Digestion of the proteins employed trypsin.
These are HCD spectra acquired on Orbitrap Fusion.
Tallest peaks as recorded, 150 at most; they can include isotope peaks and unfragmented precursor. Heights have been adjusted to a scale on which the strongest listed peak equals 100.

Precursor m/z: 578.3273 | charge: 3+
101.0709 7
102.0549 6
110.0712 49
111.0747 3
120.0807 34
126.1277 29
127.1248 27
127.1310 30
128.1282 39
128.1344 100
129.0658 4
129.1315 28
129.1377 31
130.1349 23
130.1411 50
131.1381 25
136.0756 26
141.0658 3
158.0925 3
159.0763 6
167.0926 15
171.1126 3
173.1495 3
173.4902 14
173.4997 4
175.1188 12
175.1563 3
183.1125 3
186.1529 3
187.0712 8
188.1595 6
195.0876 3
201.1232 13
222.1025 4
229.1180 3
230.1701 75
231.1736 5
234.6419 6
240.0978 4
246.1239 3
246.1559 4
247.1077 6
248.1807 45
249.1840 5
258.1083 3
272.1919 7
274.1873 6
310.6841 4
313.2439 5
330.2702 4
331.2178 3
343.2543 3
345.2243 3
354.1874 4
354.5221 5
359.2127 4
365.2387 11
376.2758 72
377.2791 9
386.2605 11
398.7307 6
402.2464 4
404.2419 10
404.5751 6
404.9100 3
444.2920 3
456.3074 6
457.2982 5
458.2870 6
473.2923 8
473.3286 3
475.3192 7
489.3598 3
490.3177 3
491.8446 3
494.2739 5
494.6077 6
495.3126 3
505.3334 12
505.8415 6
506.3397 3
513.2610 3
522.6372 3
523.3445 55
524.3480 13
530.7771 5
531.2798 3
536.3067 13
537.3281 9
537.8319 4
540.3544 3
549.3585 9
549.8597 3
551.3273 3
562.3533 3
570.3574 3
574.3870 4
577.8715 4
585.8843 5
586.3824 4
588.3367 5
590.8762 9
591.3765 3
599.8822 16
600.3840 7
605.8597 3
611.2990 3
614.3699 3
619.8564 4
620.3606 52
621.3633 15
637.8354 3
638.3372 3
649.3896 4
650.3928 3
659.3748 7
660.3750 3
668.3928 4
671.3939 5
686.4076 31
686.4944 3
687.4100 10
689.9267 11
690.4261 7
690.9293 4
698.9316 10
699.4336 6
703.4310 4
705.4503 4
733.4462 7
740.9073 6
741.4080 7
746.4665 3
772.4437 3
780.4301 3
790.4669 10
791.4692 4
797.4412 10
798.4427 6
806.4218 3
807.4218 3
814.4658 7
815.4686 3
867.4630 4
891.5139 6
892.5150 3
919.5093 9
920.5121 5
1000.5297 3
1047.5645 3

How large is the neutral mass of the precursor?
Using (m/z − 1.00728) × 3, the mass is 1731.960 Da.

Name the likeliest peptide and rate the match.
FK(tmt)DLGEQYFK(tmt) 0.99

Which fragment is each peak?
101.0709 is immonium Q, 102.0549 is immonium E, 120.0807 is immonium F, 126.1277 is tag reporter, 127.1248 is tag reporter, 127.1310 is tag reporter, 128.1282 is tag reporter, 128.1344 is tag reporter, 129.1315 is tag reporter, 129.1377 is tag reporter, 130.1349 is tag reporter, 130.1411 is tag reporter, 131.1381 is tag reporter, 136.0756 is immonium Y, 230.1701 is tag ion, 231.1736 is tag ion isotope, 310.6841 is b3²⁺, 376.2758 is y1, 377.2791 is y1 isotope, 505.3334 is b2, 506.3397 is b2 isotope, 523.3445 is y2, 524.3480 is y2 isotope, 620.3606 is b3, 621.3633 is b3 isotope, 668.3928 is y3-H2O, 686.4076 is y3, 687.4100 is y3 isotope, 705.4503 is a4, 733.4462 is b4, 790.4669 is b5, 791.4692 is b5 isotope, 797.4412 is y4-NH3, 798.4427 is y4-NH3 isotope, 814.4658 is y4, 815.4686 is y4 isotope, 891.5139 is a6, 892.5150 is a6 isotope, 919.5093 is b6, 920.5121 is b6 isotope, 1000.5297 is y6, 1047.5645 is b7

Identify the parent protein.
Albumin (ALB, P08835), residues 35 to 44; number of other genes with the same peptide: 24.

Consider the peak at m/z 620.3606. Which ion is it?
The peak at m/z 620.3606 is the ion b3, which here means the first 3 residues (FKD), charge 1+.

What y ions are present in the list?
y1, y2, y3, y4 and y6.

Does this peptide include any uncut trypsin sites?
The sequence shows 1: after K2.